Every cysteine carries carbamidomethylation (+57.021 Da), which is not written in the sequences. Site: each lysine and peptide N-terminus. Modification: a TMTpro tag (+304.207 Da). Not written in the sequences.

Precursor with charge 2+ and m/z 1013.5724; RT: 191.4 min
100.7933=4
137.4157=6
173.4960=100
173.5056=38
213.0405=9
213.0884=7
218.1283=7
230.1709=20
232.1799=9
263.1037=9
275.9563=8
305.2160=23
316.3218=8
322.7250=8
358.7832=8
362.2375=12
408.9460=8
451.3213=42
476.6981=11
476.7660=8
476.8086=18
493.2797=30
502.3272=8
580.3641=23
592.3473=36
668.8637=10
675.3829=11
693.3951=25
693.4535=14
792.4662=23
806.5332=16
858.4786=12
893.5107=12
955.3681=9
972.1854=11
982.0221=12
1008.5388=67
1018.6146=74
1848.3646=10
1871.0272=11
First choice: GMVTVTDPDLIEK (confident)
Calculated monoisotopic mass: 2025.1313 Da
Precursor error: -0.5 ppm
Cleavages seen: 11 of 12
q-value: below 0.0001
Protein: Ubiquitin-like modifier-activating enzyme 6 (Uba6, Q8C7R4)
Stretches of unproven order: P8-D9
Marked peaks:
  213.0884 internal-DP
  305.2160 whole tag
  362.2375 b(1)
  451.3213 y(1)
  493.2797 b(2)
  580.3641 y(2)
  592.3473 b(3)
  675.3829 b(4)-H2O
  693.3951 b(4)
  693.4535 y(3)
  792.4662 b(5)
  806.5332 y(4)
  893.5107 b(6)
  1008.5388 b(7)
  1018.6146 y(6)

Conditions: The sample was sourced from Mus musculus. The proteins underwent trypsin digestion. Note that the data were acquired on Orbitrap Fusion with HCD fragmentation.